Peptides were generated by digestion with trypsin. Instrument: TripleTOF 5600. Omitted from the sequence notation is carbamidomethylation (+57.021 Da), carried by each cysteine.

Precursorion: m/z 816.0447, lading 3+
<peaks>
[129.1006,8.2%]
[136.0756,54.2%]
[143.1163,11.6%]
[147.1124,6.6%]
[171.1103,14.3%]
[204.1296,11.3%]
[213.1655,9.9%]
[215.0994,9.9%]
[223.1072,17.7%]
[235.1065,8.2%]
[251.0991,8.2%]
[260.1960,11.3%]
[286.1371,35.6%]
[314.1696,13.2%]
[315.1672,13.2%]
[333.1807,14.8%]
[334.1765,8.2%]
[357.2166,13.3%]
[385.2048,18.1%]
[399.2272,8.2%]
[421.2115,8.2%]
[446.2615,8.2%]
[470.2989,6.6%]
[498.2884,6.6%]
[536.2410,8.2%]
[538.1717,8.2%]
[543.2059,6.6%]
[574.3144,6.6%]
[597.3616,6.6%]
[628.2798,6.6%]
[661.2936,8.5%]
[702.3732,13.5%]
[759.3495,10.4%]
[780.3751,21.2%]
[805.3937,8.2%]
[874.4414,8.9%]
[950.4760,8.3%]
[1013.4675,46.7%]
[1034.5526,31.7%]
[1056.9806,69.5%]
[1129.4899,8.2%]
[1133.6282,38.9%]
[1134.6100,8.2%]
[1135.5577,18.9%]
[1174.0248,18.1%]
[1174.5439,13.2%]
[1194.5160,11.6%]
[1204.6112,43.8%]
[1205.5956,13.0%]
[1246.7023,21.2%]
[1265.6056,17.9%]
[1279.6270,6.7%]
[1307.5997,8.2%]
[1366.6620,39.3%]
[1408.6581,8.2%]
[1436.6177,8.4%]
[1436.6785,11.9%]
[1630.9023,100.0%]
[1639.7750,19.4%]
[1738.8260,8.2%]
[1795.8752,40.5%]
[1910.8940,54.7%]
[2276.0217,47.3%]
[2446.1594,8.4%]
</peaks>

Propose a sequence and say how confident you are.
VAYSDDGVSWTEYRDQGALEGK - 0.99

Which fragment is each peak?
m/z 147.11: y1
m/z 333.18: y3
m/z 446.26: y4
m/z 574.31: y6
m/z 702.37: y7
m/z 1265.61: y11
m/z 1366.66: y12
m/z 1639.78: y14
m/z 1738.83: y15
m/z 1795.88: y16
m/z 1910.89: y17
m/z 1013.47: y18++
m/z 1056.98: y19++
m/z 2276.02: y20
m/z 1174.02: y21++
m/z 171.11: b2
m/z 334.18: b3
m/z 421.21: b4
m/z 536.24: b5
m/z 315.17: y3-H2O
m/z 1129.49: y20-H2O++
m/z 143.12: a2
m/z 235.11: internal AY
m/z 314.17: internal ALE
m/z 136.08: imm(Y)